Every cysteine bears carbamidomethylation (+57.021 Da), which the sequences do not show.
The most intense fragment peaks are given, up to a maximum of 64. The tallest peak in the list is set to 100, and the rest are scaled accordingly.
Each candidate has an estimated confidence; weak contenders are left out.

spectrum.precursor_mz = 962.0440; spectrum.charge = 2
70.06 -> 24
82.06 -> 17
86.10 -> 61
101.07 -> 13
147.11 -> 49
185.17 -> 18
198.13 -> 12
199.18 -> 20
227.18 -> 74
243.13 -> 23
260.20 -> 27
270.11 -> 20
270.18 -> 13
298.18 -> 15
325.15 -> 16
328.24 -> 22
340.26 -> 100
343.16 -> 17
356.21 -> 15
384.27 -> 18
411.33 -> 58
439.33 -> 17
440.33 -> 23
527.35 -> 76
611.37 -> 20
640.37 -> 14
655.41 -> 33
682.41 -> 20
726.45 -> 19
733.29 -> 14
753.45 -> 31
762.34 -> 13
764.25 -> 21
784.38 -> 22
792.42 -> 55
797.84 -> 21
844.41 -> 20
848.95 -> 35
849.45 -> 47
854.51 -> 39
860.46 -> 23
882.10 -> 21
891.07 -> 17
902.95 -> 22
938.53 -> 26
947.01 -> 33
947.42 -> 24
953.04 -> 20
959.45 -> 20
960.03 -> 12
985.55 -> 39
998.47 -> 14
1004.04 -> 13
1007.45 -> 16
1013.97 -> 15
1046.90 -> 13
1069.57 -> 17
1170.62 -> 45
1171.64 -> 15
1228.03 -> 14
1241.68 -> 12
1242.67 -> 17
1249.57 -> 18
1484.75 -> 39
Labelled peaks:
- 147.11: y1+ +K
- 260.20: y2+ +I
- 527.35: y5+ +GPI
- 655.41: y6+ +Q
- 726.45: y7+ +A
- 854.51: y8+ +Q
- 985.55: y9+ +M
- 1170.62: y11+ +GQ
- 1241.68: y12+ +A
- 1484.75: y15+ +GDA
- 792.42: y16++ +V
- 848.95: y17++ +L
- 227.18: b2+ +LL
- 340.26: b3+ +L
- 439.33: b4+ +V
- 611.37: b6+ +GD
- 682.41: b7+ +A
- 753.45: b8+ +A
- 938.53: b10+ +GQ
- 1069.57: b11+ +M
- 199.18: a2+
- 411.33: a4+
- 953.04: parent-H2O++
- 270.18: int. LVG
- 343.16: int. VGDA
- 70.06: immonium P
- 86.10: immonium L/I
- 849.45: y17++ 13C
Peptide: LLLVGDAAGQMQAQGPIIK [99%]
Modifications: none | Molecular formula: C85H147N23O25S | Monoisotopic mass: 1922.0659 Da | Mass error: +3.9 ppm | Intensity explained: 62% | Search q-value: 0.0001 | Neutral mass: 1922.073 Da | Order taken from the database: G5-D6, G9-Q10, G15-I17

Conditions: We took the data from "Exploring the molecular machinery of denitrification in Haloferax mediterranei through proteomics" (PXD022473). Sample from Haloferax mediterranei ATCC 33500. The sample: strain: R-4 (ATCC 33500); material: membrane fraction (detergent micelles); genotype: wild type; treatment: anaerobic with 50 mM nitrate (denitrifying); time: 6 days anaerobic incubation; medium: 20% salt water with 0.5% yeast extract; extract: Triton X-100 solubilised membrane proteins; method: reversed-phase peptide LC, positive ESI QTOF, Auto MS/MS. Proteins were digested with trypsin. Fragmentation mode: CID.